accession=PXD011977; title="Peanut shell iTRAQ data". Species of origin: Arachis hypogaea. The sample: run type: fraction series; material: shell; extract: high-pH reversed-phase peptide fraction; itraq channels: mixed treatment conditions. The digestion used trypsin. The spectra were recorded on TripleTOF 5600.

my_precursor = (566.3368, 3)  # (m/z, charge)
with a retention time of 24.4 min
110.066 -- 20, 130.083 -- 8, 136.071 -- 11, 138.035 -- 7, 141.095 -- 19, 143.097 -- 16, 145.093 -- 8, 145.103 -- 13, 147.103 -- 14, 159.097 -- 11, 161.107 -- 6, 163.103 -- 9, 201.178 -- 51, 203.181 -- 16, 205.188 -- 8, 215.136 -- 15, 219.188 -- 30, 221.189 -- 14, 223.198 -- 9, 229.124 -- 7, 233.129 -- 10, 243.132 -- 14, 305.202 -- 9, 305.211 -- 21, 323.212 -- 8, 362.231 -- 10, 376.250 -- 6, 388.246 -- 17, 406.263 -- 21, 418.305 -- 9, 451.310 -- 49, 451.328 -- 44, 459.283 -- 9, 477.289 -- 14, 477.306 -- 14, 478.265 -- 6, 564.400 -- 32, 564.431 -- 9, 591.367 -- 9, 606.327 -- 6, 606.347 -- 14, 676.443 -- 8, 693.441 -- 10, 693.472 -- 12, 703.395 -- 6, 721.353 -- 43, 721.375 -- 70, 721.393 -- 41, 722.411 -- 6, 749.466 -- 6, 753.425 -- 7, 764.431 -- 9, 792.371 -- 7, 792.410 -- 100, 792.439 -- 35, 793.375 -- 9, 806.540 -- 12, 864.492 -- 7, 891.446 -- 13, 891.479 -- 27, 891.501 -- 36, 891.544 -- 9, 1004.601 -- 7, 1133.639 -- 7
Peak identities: 451.310 [y1 +K[+304.2054]] | 564.400 [y2 +L] | 693.441 [y3 +E] | 806.540 [y4 +L] | 406.263 [b1 +[+304.2054]-T] | 477.306 [b2 +A] | 606.347 [b3 +E] | 721.375 [b4 +D] | 792.410 [b5 +A] | 891.479 [b6 +V] | 459.283 [b2-H2O]
Candidates:
#1 [+304.2054]-TAEDAVLELK[+304.2054] 99%
Modified residues: an iTRAQ 8-plex tag on the N-terminus and an iTRAQ 8-plex tag on K10; Calculated mass: 1695.9868 Da; Backbone bonds with an ion: 9 of 9; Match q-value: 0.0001